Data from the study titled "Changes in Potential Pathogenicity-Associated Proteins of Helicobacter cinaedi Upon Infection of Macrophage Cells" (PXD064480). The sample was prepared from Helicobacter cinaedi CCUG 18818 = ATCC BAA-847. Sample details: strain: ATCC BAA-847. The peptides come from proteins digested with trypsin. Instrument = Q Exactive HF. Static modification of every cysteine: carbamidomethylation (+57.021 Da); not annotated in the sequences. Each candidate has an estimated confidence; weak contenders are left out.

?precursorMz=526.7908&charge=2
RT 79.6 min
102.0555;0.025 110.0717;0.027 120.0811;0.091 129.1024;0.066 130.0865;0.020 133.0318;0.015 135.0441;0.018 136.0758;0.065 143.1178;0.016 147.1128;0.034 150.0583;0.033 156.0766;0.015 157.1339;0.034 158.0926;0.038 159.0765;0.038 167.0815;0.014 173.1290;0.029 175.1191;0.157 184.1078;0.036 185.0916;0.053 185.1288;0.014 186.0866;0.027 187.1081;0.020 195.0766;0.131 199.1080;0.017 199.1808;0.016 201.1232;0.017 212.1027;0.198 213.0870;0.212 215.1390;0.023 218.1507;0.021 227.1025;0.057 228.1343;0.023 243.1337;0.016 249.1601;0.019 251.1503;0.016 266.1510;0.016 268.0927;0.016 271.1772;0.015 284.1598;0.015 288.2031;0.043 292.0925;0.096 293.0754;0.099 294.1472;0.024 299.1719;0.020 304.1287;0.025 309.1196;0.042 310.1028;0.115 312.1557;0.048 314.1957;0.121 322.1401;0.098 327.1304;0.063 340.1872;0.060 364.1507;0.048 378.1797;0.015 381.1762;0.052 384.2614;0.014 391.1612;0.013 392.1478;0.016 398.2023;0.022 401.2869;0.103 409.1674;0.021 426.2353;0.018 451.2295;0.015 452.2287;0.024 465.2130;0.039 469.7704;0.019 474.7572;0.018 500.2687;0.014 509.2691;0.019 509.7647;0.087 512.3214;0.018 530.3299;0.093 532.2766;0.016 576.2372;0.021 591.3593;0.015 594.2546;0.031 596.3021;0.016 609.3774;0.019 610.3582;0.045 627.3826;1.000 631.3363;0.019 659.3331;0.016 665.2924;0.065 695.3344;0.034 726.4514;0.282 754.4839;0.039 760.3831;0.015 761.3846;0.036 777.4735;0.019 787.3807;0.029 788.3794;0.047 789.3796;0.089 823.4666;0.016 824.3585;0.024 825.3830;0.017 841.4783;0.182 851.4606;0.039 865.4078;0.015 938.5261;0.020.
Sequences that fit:
1. NPDVPELLR (near certain)
Chemical formula: C46H77N13O15
Theoretical neutral mass: 1051.5662 Da
Error: +0.8 ppm
Intensity explained: 61%
Bonds covered: 8 of 8
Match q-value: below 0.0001
Protein match: Argininosuccinate lyase (argH, A0ABN0BCI1)
Protein positions: 285-293
Taxon: Helicobacter cinaedi
Observed mass: 1051.567 Da
Residues whose order the peaks leave open: none
Ions assigned: 102.0555: immonium E; 158.0926: y1-NH3; 175.1191: y1; 184.1078: a2; 185.0916: int. PD-CO; 195.0766: b2-NH3; 199.1080: int. PE-CO; 212.1027: b2; 213.0870: int. PD; 215.1390: int. EL-CO; 227.1025: int. PE; 243.1337: int. EL; 271.1772: y2-NH3; 288.2031: y2; 309.1196: b3-H2O; 310.1028: b3-NH3; 312.1557: int. PDV; 314.1957: y5^2; 327.1304: b3; 340.1872: int. PEL; 384.2614: y3-NH3; 401.2869: y3; 409.1674: b4-NH3; 469.7704: y8^2; 512.3214: y4-H2O; 530.3299: y4; 609.3774: y5-H2O; 610.3582: y5-NH3; 627.3826: y5; 726.4514: y6; 823.4666: y7-H2O; 841.4783: y7; 938.5261: y8